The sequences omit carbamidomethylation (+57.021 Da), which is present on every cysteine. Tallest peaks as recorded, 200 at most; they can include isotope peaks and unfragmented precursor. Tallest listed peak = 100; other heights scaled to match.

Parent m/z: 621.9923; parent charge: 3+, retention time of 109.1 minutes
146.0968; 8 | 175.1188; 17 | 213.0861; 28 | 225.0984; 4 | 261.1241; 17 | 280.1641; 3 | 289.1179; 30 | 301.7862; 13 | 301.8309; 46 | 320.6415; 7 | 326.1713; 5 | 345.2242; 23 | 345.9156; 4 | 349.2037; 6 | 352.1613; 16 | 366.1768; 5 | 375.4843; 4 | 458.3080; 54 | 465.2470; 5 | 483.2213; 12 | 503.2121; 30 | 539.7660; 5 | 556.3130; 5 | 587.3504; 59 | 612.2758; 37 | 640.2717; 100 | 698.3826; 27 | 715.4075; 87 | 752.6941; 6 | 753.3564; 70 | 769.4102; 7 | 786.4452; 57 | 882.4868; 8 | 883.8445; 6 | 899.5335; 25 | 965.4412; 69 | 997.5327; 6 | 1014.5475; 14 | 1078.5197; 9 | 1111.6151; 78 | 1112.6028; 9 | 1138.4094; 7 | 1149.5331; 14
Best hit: (+26)-FDVDHLPDLAQELGIR
Reliability: highly likely, 85%
Not ruled out: none
Bonds covered: 12 of 15
Protein match: Thioredoxin domain-containing protein (SMACR_04684, A0A8S8ZNI7)
Position in protein: 96-111
Taxon: Sordaria macrospora
Precursor neutral mass: 1862.955 Da
Order not shown by the fragments: F1-D2, V3-D4, G14-I15
Annotation: 146.0968 is a1, 175.1188 is y1, 213.0861 is int. PD, 261.1241 is a2, 289.1179 is b2, 320.6415 is b5 2+, 326.1713 is int. LPD, 345.2242 is y3, 349.2037 is y6-H2O 2+, 352.1613 is int. VDH, 366.1768 is int. DHL, 458.3080 is y4, 465.2470 is int. VDHL, 483.2213 is b8 2+, 503.2121 is b4, 539.7660 is b9 2+, 556.3130 is y10 2+, 587.3504 is y5, 612.2758 is a5, 640.2717 is b5, 698.3826 is y6-NH3, 715.4075 is y6, 753.3564 is b6, 786.4452 is y7, 899.5335 is y8, 965.4412 is b8, 997.5327 is y9-NH3, 1014.5475 is y9, 1078.5197 is b9, 1111.6151 is y10

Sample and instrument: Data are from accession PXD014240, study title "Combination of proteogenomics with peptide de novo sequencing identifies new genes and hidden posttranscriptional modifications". The specimen is from Sordaria macrospora. Recorded for this sample: strain: R19027 (wild type); genotype: wild type; genome: PRJNA391581; material: mycelium; time: 7 days; medium: BMM liquid medium; method: trypsin digestion, pH 8. The protein sample was treated with trypsin for digestion.